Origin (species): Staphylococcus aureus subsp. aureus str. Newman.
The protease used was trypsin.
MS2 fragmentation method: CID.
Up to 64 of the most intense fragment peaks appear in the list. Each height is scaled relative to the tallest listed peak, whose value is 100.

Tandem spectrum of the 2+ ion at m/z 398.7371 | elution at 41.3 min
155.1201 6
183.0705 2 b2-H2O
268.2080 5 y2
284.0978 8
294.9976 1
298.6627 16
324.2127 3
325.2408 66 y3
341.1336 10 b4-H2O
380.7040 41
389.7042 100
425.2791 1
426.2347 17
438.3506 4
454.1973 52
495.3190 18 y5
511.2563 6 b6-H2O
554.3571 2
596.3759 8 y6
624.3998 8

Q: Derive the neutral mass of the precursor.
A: 795.460 Da = 2 × (m/z − 1.00728).

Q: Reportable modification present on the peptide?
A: Yes. Present: a heavy SILAC label on K8.

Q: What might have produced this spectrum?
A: EATGLGLK(+8), 0.99

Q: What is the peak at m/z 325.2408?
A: m/z 325.2408, ion y3, the last 3 residues (GLK), charge 1+.